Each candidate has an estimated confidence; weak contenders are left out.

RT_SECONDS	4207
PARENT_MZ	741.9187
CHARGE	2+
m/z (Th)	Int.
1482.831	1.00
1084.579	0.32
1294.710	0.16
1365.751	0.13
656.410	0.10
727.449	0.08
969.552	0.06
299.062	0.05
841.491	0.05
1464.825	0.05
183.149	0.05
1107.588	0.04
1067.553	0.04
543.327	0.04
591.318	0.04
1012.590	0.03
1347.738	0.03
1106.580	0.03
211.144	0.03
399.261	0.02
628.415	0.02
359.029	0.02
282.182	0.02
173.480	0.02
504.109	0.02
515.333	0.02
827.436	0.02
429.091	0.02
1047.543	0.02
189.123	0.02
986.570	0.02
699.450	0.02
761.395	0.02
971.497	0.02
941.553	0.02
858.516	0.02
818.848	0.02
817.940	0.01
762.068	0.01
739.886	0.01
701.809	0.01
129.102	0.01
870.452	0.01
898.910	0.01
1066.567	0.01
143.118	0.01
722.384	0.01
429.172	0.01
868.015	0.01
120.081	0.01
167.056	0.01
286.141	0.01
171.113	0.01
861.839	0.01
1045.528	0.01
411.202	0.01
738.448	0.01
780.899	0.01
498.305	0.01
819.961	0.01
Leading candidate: RLSSVIANQDPIAV (confident)
Theoretical neutral mass: 1481.8202 Da | Precursor error: +1.8 ppm | Explained intensity: 77% | Cleavages seen: 9 of 13 | Source protein: Pro-neuregulin-1, membrane-bound isoform (NRG1, Q02297) | Species: Homo sapiens
Fragment ions: y2-H2O 171.11; y2 189.12; internal PIA 282.18; y4 399.26; internal ANQD 429.17; a5 515.33; b5 543.33; b11++ 591.32; a6 628.42; b6 656.41; a7 699.45; b7 727.45; y8 827.44; b8 841.49; a9 941.55; b9 969.55; b10-H2O 1066.57; b10-NH3 1067.55; b10 1084.58; b12 1294.71; b13-H2O 1347.74; b13 1365.75; p 1482.83

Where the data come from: Material from Homo sapiens was analysed. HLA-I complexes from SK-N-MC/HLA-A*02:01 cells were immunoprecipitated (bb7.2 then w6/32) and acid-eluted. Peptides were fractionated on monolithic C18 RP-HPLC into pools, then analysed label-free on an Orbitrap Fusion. Experimental condition: run type: fraction series; strain: SK-N-MC expressing HLA-A*02:01; material: cells; health: Ewing sarcoma; treatment: untreated; extract: HLA class I peptides (bb7.2 immunoprecipitation); fraction: 2. Enzyme field: none; sample not digested. Tandem mass spectra were obtained on Orbitrap Fusion.